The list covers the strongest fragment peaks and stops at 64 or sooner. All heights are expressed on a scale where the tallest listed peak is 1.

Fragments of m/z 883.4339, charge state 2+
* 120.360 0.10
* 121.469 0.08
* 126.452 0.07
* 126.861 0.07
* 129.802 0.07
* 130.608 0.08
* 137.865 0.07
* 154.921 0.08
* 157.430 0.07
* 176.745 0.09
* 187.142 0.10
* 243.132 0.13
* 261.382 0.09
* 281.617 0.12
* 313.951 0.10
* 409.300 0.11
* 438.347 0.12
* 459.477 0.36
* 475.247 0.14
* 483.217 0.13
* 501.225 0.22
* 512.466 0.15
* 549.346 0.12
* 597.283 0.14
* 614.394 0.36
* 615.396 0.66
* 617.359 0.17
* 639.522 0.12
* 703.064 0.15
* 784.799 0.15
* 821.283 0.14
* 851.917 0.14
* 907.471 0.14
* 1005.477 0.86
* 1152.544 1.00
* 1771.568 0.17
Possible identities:
  LEGNSLFSSGDIAGAAEK [90%]
Molecular formula: C75H120N20O29
Theoretical neutral mass: 1764.8530 Da
Matched intensity: 38%
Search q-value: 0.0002
Measured neutral mass: 1764.853 Da
Order not shown by the fragments: L1-E2, G3-S5, S8-A13, G14-K18
Explained peaks:
243.132  b2
475.247  y5
483.217  b5-H2O
501.225  b5
597.283  b6-NH3
1005.477  y11
1152.544  y12

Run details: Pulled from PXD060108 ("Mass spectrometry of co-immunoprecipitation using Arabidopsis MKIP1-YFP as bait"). Species of origin: Arabidopsis thaliana. Conditions of this sample: strain: Col-0; extract: anti-YFP co-immunoprecipitate. Protease used: trypsin. Mass spectrometer used: Q Exactive. Charge deconvolution was applied to those fragments whose charge was readable.